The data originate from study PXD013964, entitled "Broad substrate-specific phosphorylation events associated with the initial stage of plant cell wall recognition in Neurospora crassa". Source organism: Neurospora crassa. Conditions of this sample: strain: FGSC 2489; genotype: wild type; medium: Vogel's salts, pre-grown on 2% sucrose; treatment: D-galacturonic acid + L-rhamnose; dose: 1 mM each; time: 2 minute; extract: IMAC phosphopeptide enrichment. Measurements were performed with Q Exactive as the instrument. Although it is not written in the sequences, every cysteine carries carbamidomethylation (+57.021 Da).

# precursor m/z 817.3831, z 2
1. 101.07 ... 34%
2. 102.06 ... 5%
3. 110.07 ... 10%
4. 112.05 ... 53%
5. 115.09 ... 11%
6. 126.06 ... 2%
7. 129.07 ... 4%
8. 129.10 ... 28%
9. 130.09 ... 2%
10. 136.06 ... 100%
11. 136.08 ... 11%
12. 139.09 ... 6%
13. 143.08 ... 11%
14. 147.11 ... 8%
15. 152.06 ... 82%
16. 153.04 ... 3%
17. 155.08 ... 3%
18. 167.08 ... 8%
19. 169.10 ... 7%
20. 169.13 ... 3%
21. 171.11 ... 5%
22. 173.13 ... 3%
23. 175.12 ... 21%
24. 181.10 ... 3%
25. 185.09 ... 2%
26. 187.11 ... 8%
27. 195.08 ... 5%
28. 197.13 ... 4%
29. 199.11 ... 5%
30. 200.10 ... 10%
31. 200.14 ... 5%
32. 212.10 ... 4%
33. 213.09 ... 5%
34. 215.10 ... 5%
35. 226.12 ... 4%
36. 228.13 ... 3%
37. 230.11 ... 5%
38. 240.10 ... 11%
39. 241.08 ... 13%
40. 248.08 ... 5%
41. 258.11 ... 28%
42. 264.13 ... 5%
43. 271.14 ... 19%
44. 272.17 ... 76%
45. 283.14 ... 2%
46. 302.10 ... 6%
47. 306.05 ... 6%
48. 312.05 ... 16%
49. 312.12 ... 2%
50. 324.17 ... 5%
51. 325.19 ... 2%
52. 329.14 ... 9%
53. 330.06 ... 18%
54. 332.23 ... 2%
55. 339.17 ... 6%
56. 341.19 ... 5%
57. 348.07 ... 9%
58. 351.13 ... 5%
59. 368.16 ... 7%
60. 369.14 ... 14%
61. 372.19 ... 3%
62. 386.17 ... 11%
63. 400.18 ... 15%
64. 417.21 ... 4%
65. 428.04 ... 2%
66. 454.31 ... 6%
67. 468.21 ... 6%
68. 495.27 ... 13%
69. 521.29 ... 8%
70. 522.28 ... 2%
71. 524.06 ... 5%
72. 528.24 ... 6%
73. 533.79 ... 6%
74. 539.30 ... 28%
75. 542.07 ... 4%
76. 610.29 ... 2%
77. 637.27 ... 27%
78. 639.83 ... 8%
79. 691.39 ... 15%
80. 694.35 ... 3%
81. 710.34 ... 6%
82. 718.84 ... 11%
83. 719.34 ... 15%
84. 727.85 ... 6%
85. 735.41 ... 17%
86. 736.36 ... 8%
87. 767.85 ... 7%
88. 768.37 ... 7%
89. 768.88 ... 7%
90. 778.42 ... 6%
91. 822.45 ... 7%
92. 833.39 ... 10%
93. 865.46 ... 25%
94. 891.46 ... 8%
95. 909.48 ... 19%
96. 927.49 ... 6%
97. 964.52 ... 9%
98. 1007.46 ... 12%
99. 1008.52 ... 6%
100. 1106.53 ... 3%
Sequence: AAQEQVSSPVPTS[Phospho]PR (98%)
Modifications: phosphorylation on S13; Precursor mass error: +0.5 ppm; Bonds covered: 9 of 14; Order not fixed by the main ion series: P9-V10, P11-S13
Peak annotations:
101.07  immonium Q
102.06  immonium E
115.09  a2
143.08  b2
175.12  y1
271.14  b3
272.17  y2
329.14  internal AQE
341.19  y3-H3PO4
368.16  internal QEQ-H2O
372.19  a4
386.17  internal QEQ
400.18  b4
528.24  b5
539.30  y5-H3PO4
610.29  b6-NH3
637.27  y5
735.41  y7-H3PO4
822.45  y8-H3PO4
833.39  y7
909.48  y9-H3PO4
1007.46  y9
1106.53  y10